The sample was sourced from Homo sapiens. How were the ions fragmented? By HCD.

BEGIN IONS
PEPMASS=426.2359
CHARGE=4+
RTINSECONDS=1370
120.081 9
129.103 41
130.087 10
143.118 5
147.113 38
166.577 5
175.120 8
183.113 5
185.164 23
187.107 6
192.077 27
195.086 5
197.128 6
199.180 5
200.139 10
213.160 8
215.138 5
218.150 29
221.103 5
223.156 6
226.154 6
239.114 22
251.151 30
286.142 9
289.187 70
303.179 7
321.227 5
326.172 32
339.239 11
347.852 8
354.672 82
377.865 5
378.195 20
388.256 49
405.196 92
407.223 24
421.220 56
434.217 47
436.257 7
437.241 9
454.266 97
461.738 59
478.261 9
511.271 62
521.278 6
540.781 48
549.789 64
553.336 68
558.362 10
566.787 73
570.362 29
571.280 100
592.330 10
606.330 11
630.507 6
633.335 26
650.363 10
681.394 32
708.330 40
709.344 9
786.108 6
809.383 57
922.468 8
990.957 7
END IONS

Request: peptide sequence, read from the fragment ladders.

Precursor m/z 426.2359, charge 4+, neutral mass 1700.914 Da.

y series, C-terminal end first, starting from the mass of water plus a proton (19.018):
y1 175.120: +156.102 = R
y2 303.179: +128.059 = Q
y3 434.217: +131.038 = M
y4 571.280: +137.063 = H
y5 708.330: +137.050 = H
y6 809.383: +101.053 = T
y7 922.468: +113.085 = L/I
From the last y ion up to MH+: 779.45 = a gap of unknown composition

b ions read from the N-terminal end; the starting point is a proton (1.007):
b2 226.154: +225.147 = tentatively K + P, order unknown
b3 339.239: +113.085 = L/I
b4 454.266: +115.027 = D
b5 553.336: +99.070 = V
b6 681.394: +128.058 = Q

The complement of y 922.468 lies 99.07 from b 681.394: V

What the steps support is {225.147}LDVQVLTHHMQR; they leave the rest open. Leu and Ile weigh the same, so both are written L.

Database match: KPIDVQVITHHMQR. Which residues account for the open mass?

The gap of 225.147 is KP, calculated 225.148.
The whole peptide comes to 1700.914 Da, against 1700.914 measured.

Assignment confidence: 0.99
What each peak is: y1+ 175.120, int. VI-CO 185.164, int. IT-H2O 197.128, int. VI 213.160, int. IT 215.138, int. TH-H2O 221.103, b2+ 226.154, int. TH 239.114, y4++ 286.142, y2+ 303.179, b3-H2O+ 321.227, int. PID 326.172, b3+ 339.239, y5++ 354.672, y6++ 405.196, y3+ 434.217, b4-H2O+ 436.257, b4-NH3+ 437.241, b4+ 454.266, y7++ 461.738, y8++ 511.271, b5+ 553.336, y9-NH3++ 566.787, y4+ 571.280, b6+ 681.394, y5+ 708.330, y6+ 809.383, y7+ 922.468